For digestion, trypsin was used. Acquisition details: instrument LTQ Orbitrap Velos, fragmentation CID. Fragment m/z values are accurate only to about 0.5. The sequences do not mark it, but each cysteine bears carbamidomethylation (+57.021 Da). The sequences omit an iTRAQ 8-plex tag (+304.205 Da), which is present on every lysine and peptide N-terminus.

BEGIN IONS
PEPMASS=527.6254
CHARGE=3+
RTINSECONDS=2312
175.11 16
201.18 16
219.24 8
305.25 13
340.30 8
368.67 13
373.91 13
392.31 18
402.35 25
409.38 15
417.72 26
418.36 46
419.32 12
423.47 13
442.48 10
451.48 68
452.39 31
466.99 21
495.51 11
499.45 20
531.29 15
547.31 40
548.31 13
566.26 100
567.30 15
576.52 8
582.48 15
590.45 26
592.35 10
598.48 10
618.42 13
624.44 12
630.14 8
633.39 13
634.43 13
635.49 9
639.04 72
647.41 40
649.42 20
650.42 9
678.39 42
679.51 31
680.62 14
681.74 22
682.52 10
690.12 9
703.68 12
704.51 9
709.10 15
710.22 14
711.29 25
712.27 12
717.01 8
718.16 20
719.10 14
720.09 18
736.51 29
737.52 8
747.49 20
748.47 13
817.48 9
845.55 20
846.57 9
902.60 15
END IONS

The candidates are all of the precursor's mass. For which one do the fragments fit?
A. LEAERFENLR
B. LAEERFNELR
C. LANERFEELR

A = LEAERFENLR. Ion matches (b and y): 15 for A, 11 for B and 6 for C.

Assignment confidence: near certain, 99%
Identified fragments: 175.11 y1, 402.35 y3, 531.29 y4, 678.39 y5, 417.72 y6^2+, 582.48 y9^2+, 418.36 b1, 547.31 b2, 618.42 b3, 747.49 b4, 647.41 b8^2+, 817.48 y6-NH3, 590.45 a3 or b7^2+, 419.32 b1 isotope, 548.31 b2 isotope